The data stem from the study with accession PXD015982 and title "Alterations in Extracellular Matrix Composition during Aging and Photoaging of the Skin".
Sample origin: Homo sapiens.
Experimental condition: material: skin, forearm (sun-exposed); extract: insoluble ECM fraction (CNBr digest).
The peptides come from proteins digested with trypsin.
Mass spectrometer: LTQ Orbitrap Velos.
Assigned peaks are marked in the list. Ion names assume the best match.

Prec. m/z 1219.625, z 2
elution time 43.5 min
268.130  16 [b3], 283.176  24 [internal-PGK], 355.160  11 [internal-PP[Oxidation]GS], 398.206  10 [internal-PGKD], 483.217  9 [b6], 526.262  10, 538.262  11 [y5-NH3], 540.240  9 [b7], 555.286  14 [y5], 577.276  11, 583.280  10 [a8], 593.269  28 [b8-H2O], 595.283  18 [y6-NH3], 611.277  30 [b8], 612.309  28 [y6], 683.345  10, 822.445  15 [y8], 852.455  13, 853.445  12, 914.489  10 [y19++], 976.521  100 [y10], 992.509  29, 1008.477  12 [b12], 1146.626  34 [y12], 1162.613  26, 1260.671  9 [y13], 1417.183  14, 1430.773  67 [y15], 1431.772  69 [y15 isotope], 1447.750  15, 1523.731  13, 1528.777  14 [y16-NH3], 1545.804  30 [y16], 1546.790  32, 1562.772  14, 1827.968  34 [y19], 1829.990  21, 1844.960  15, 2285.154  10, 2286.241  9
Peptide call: GPP[Oxidation]GSAGAPGKDGLNGLPGPIGPP[Oxidation]GP[Oxidation]R (unlikely, 20%) / GPP[Oxidation]GSAGAPGKDGLNGLPGPIGP[Oxidation]P[Oxidation]GPR (unlikely, 20%) / none of these (possible, 60%)
Positional isomers that this scan does not fully resolve.